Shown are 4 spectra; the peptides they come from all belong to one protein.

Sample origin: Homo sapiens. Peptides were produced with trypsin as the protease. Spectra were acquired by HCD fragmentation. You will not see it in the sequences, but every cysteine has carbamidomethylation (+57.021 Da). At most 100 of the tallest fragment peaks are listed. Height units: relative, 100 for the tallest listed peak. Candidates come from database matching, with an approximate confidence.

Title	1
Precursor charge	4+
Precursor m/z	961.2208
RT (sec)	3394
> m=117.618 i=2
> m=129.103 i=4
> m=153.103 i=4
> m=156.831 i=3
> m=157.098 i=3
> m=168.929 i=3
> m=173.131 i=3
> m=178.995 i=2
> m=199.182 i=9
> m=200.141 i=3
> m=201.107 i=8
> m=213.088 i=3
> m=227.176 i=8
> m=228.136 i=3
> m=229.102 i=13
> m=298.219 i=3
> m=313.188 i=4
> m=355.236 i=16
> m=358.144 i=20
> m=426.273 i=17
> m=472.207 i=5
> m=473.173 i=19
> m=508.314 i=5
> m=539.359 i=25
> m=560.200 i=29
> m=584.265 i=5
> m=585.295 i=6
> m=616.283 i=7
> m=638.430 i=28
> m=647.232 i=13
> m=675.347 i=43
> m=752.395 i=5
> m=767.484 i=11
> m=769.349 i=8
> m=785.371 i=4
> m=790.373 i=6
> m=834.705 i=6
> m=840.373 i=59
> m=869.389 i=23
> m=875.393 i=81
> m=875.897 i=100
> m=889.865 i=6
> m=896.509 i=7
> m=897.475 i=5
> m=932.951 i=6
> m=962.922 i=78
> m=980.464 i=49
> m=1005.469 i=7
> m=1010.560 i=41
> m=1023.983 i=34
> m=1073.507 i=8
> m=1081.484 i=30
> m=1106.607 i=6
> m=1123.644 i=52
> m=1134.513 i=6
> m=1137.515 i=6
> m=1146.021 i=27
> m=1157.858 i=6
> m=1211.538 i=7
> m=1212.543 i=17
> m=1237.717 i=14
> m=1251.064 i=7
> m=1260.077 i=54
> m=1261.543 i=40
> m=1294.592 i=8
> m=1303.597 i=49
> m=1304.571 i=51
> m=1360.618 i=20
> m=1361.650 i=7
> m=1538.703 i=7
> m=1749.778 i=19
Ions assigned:
- y7, 675.347
- y8 +D, 790.373
- y11 +SGA, 1005.469
- y12 +E, 1134.513
- y16++, 769.349
- y18 +PD, 1749.778
- y18++, 875.393
- y20++ +PI, 980.464
- y21++ +S, 1023.983
- y22++ +D, 1081.484
- y23++ +E, 1146.021
- y24++ +M, 1211.538
- y25++ +P, 1260.077
- y25+++, 840.373
- y26++ +S, 1303.597
- y26+++, 869.389
- y36++++, 932.951
- b2 +LL, 227.176
- b3 +Q, 355.236
- b4 +A, 426.273
- b5 +L, 539.359
- b6 +V, 638.430
- b8 +EE, 896.509
- b9 +N, 1010.560
- b10 +I, 1123.644
- y23-NH3++, 1137.515
- y25-H2O++, 1251.064
- y26-H2O++, 1294.592
- b10-NH3, 1106.607
- a2, 199.182
- internal NI-CO, 200.141
- internal PM-CO, 201.107
- internal PD, 213.088
- internal NI, 228.136
- internal PM, 229.102
- internal LQA, 313.188
- internal PME, 358.144
- internal VEEN, 472.207
- internal PMED, 473.173
- internal PDMSGK, 616.283
- y18++ isotope, 875.897
Suggested sequence: LLQALVEENIISPMEDSPIPDMSGKESGADGASTSPR, almost certain

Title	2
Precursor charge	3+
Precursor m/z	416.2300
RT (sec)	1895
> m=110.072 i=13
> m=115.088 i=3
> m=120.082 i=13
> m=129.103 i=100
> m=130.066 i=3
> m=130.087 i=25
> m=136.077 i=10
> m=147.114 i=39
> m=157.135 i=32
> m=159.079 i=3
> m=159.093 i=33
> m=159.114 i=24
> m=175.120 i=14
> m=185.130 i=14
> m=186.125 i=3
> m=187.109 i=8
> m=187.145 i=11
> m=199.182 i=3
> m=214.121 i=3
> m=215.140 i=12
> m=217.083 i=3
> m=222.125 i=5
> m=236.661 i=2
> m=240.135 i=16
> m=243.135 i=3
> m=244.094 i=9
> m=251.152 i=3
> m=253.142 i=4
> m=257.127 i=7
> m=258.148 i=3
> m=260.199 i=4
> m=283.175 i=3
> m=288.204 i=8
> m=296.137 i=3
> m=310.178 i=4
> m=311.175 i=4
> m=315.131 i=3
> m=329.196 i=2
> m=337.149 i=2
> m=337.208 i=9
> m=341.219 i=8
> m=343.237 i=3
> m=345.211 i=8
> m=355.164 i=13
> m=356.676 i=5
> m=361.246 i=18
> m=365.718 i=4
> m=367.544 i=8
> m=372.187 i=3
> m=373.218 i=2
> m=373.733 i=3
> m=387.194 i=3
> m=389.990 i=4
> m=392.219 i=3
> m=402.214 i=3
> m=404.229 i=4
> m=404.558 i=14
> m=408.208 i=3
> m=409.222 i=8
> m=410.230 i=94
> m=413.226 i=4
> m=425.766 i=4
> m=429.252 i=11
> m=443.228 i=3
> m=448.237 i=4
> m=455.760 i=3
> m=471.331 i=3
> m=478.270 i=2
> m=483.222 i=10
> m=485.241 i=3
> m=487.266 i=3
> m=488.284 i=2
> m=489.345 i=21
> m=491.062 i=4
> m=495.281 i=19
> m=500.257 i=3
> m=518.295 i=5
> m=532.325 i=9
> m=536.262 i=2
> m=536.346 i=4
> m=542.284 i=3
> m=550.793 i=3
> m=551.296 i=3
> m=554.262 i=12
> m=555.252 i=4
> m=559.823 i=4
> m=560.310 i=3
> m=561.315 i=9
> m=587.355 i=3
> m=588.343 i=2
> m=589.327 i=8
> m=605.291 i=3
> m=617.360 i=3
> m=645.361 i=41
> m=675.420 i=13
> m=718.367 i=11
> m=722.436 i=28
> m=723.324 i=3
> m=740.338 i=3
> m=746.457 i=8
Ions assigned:
- y1 +K, 147.114
- y2 +L, 260.199
- y3 +T, 361.246
- y4 +K, 489.345
- y5 +W, 675.420
- y6 +A, 746.457
- y6++, 373.733
- y8++ +DQ, 495.281
- y9+++ +K, 373.218
- b2 +EK, 258.148
- b9++, 550.793
- y1-H2O, 129.103
- y1-NH3, 130.087
- y3-H2O, 343.237
- y4-H2O, 471.331
- y4-NH3++, 236.661
- y7-NH3++, 429.252
- b2-H2O, 240.135
- b3-H2O, 355.164
- b4-H2O, 483.222
- b5-H2O, 554.262
- b5-NH3, 555.252
- b6-H2O, 740.338
- b8-H2O++, 485.241
- b9-NH3++, 542.284
- precursor-H2O+++, 410.230
- internal DQA, 315.131
- internal KDQ, 372.187
- internal KDQA, 443.228
- internal AWKT, 487.266
- imm W, 159.093
- b9++ isotope, 551.296
Suggested sequence: EKDQAWKTLK, highly likely

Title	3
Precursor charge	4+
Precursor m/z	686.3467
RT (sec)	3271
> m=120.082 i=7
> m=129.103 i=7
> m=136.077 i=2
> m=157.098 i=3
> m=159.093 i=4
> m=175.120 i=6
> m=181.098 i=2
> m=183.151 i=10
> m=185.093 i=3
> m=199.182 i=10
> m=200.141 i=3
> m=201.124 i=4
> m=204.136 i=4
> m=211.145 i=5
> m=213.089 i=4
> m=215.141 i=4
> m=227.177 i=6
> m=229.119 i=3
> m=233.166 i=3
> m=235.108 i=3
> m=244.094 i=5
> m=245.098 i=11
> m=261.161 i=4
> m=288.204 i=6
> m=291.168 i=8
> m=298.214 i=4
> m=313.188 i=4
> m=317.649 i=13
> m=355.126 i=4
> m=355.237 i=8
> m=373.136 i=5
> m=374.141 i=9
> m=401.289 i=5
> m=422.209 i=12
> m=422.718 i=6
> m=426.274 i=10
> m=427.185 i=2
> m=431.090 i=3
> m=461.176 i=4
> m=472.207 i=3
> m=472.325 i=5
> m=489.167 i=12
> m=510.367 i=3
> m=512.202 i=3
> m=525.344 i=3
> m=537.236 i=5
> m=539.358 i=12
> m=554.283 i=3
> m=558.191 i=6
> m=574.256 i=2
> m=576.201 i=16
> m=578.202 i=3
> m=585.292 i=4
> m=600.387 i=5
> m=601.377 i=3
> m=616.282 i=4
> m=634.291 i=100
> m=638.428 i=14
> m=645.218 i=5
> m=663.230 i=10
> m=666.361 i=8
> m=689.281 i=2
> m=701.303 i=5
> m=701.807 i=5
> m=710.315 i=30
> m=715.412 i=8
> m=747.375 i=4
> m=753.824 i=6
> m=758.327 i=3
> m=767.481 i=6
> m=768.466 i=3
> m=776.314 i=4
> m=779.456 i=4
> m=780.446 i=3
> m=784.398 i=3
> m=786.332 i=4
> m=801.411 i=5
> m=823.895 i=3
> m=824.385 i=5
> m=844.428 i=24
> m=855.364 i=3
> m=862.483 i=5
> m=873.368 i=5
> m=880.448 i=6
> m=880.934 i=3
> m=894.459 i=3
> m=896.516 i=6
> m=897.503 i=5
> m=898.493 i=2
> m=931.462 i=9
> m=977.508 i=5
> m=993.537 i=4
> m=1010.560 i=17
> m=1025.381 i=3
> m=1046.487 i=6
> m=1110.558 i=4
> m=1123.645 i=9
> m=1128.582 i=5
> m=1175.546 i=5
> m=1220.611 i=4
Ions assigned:
- y2 +GK, 204.136
- y3 +S, 291.168
- y4 +M, 422.209
- y5 +D, 537.236
- y6 +P, 634.291
- y6++, 317.649
- y7 +I, 747.375
- y8 +P, 844.428
- y8++, 422.718
- y9 +S, 931.462
- y10 +D, 1046.487
- y13++ +PM(+15.99)E, 710.315
- y14++ +S, 753.824
- b2 +LL, 227.177
- b3 +Q, 355.237
- b4 +A, 426.274
- b5 +L, 539.358
- b6 +V, 638.428
- b8 +EE, 896.516
- b9 +N, 1010.560
- b10 +I, 1123.645
- y1-H2O, 129.103
- y6-H2O, 616.282
- y13-H2O++, 701.303
- y13-NH3++, 701.807
- b9-NH3, 993.537
- a2, 199.182
- internal SP-CO, 157.098
- internal PI-CO, 183.151
- internal SP, 185.093
- internal IS, 201.124
- internal PI, 211.145
- internal PD, 213.089
- internal VE, 229.119
- internal EN, 244.094
- internal PM(+15.99), 245.098
- internal LQA, 313.188
- internal EEN-H2O, 355.126
- internal EEN, 373.136
- internal PM(+15.99)E, 374.141
- internal SPM(+15.99)E, 461.176
- internal VEEN, 472.207
- internal PM(+15.99)ED, 489.167
- internal PM(+15.99)EDS, 576.201
Suggested sequence: LLQALVEENIISPM(+15.99)EDSPIPDMSGK, almost certain

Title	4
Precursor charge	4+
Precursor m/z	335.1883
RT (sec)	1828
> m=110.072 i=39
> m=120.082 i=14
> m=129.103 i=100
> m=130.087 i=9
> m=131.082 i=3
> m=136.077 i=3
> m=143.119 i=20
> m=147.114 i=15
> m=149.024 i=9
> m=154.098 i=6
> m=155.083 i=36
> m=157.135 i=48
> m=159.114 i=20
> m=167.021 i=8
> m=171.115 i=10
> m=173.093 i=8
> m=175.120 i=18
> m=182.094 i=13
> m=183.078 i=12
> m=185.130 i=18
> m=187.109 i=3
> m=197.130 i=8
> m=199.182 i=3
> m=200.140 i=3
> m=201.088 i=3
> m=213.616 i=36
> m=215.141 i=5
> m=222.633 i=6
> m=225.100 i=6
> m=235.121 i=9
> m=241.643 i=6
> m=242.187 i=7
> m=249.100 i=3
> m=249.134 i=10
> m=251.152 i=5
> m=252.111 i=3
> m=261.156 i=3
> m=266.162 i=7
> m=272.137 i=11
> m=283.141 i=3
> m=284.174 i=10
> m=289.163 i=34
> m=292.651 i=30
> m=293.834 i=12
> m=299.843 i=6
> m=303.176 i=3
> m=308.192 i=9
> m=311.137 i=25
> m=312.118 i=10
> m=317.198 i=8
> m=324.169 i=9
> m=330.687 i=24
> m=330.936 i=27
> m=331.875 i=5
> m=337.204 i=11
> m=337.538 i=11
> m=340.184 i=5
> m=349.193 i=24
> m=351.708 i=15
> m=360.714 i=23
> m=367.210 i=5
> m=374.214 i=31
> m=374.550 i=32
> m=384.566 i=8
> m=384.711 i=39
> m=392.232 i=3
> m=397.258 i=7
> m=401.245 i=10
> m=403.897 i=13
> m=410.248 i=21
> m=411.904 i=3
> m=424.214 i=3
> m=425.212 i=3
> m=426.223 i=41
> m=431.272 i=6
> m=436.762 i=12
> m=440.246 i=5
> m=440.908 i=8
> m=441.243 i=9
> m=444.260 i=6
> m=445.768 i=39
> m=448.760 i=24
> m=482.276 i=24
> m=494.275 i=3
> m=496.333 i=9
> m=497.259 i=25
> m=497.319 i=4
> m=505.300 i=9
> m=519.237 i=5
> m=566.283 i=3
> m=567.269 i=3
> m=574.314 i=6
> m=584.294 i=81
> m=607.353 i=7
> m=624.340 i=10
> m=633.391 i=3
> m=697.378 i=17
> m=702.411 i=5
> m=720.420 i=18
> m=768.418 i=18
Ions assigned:
- y1 +R, 175.120
- y2 +N, 289.163
- y3 +H, 426.223
- y3++, 213.616
- y4 +A, 497.259
- y4++, 249.134
- y5 +S, 584.294
- y5++, 292.651
- y6 +L, 697.378
- y6++, 349.193
- y7 +A, 768.418
- y7++, 384.711
- y8++ +K, 448.760
- y9++ +L, 505.300
- y9+++, 337.204
- y11+++ +AE, 403.897
- y11++++, 303.176
- y2-NH3, 272.137
- y5-H2O, 566.283
- y5-NH3, 567.269
- y6-H2O++, 340.184
- y8-NH3++, 440.246
- b2-H2O, 182.094
- b2-NH3, 183.078
- b3-H2O, 311.137
- b3-NH3, 312.118
- b6-NH3, 624.340
- precursor-H2O++++, 330.687
- precursor-NH3++++, 330.936
- internal AL-CO, 157.135
- internal AE-CO, 173.093
- internal AL, 185.130
- internal KA, 200.140
- internal AE, 201.088
- internal LK, 242.187
- internal HN, 252.111
- imm H, 110.072
- y9+++ isotope, 337.538
Suggested sequence: QAELKALSAHNR, almost certain

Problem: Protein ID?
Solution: Transcriptional adapter 3 (TADA3, O75528).

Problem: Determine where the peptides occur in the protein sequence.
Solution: LLQALVEENIISPMEDSPIPDMSGK (264-288), LLQALVEENIISPMEDSPIPDMSGKESGADGASTSPR (264-300), QAELKALSAHNR (350-361), EKDQAWKTLK (412-421).

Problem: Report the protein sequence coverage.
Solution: 59/432 residues (14%).